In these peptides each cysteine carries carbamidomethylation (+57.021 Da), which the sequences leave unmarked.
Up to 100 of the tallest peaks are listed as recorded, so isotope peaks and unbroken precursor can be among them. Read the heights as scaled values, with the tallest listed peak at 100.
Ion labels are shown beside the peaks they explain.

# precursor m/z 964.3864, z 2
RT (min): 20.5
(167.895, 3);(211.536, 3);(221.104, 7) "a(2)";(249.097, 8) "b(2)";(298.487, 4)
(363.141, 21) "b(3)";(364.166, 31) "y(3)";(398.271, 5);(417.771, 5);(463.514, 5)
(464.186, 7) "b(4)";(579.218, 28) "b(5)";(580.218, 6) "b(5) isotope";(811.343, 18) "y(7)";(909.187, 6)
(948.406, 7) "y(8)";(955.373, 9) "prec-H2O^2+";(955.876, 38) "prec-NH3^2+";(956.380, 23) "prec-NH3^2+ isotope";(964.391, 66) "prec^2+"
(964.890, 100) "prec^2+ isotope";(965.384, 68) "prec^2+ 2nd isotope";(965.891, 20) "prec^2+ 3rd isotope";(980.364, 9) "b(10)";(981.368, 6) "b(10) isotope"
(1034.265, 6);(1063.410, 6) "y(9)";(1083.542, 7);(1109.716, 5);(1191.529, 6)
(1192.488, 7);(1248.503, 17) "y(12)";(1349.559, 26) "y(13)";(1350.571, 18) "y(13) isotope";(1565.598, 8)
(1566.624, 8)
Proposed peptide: [Gln->pyro-Glu]-QHNTDTGGADHSCSICGK (prob. 0.99)
Calculated mass: 1926.7585 Da | Error: -0.1 ppm | Protein: Ras-responsive element-binding protein 1 (RREB1, Q92766) | Stretches of unproven order: Q1-H2, G7-A9, S12-I15, C16-K18

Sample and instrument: Organism of origin: Homo sapiens. The sample: strain: U2OS; treatment: hydroxyurea; time: 24 h; extract: His10-SUMO-2 conjugate purification (denaturing). Digestion of the proteins employed trypsin. Method used for fragmentation: HCD.